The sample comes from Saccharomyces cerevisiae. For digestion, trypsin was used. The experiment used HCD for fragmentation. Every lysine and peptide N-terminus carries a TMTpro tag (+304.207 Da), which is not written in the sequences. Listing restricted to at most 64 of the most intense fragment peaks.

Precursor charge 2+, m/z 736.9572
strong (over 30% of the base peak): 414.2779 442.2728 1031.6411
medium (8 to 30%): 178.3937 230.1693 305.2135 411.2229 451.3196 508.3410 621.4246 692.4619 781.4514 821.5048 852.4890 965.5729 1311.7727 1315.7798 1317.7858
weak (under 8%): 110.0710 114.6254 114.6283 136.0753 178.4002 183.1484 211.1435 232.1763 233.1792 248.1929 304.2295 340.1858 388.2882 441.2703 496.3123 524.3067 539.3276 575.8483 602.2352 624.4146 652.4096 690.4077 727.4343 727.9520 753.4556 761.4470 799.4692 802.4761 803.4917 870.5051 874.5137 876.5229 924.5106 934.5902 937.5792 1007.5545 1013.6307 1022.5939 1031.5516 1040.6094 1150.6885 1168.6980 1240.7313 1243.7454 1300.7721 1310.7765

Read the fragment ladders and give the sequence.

Precursor m/z = 736.9572, charge = 2+, neutral mass = 1471.900 Da.

y ladder, read from the C-terminal end, beginning with water plus a proton (19.018):
y1 451.3196: +432.3018 = K(+304.21)
y2 508.3410: +57.0214 = G
y3 621.4246: +113.0836 = L/I
y4 692.4619: +71.0373 = A
y5 821.5048: +129.0429 = E
y6 934.5902: +113.0854 = L/I
y7 1031.6411: +97.0509 = P
From the final y ion to the full peptide (MH+): 441.27 = H with the terminal +304.21

Start at 1.007 (a proton) and follow the b series from the N-terminus:
b1 442.2728: +441.2655 = H with the terminal +304.21
b2 539.3276: +97.0548 = P
b3 652.4096: +113.0820 = L/I
b4 781.4514: +129.0418 = E
b5 852.4890: +71.0376 = A
b6 965.5729: +113.0839 = L/I
b7 1022.5939: +57.0210 = G
(MH+ - H2O) less the final b ion: 432.30 = K(+304.21)

The match is HPLEALGK (calculated mass 1471.901 Da). The mass differences alone cannot distinguish L from I.

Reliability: high, 99%
Marked peaks: 1031.6411 (y7); 442.2728 (b1); 414.2779 (a1); 508.3410 (y2); 692.4619 (y4); 305.2135 (tag ion); 621.4246 (y3); 781.4514 (b4); 821.5048 (y5); 852.4890 (b5); 965.5729 (b6); 451.3196 (y1); 411.2229 (int(PLEA)); 652.4096 (b3); 934.5902 (y6); 340.1858 (int(PLE)); 1022.5939 (b7); 183.1484 (int(PL-CO)); 1013.6307 (y7-H2O); 624.4146 (a3); 211.1435 (int(PL)); 110.0710 (Imm-H); 524.3067 (int(PLEAL)); 753.4556 (a4); 539.3276 (b2); 937.5792 (a6); 803.4917 (y5-H2O); 727.9520 (parent-H2O++)